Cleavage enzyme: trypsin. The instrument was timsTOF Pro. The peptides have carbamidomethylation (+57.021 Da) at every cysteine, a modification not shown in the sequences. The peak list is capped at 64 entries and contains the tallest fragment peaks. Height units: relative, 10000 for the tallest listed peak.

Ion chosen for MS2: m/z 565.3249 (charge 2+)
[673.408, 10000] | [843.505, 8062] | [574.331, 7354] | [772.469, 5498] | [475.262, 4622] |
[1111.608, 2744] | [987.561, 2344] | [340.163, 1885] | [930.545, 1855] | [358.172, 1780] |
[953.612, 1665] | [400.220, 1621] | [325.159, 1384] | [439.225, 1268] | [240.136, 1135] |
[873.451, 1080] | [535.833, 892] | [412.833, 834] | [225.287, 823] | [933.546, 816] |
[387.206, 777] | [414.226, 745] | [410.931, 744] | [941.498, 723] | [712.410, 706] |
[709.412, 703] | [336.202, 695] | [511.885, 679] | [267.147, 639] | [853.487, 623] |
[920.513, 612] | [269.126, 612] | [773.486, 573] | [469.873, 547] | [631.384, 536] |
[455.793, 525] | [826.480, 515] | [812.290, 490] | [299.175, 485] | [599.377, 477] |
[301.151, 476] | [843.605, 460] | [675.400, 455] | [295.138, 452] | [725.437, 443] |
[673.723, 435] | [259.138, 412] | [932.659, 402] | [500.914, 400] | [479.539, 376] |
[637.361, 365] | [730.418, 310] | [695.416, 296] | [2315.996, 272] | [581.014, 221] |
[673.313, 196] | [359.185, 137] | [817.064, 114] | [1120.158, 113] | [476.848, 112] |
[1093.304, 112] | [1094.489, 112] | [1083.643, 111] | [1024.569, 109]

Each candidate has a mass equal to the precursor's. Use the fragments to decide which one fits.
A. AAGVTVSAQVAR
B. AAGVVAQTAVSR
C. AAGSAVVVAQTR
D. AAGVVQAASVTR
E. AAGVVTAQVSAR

C, which is AAGSAVVVAQTR. Tally of matched b and y ions: 5 for A, 3 for B, 7 for C, 3 for D and 3 for E.

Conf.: high
Matched peaks: [(475.262, "y4"), (574.331, "y5"), (772.469, "y7"), (843.505, "y8"), (930.545, "y9"), (987.561, "y10"), (358.172, "b5"), (259.138, "y2-NH3"), (826.480, "y8-NH3"), (269.126, "b4-H2O"), (340.163, "b5-H2O"), (439.225, "b6-H2O"), (637.361, "b8-H2O"), (301.151, "AQT internal"), (400.220, "VAQT internal")]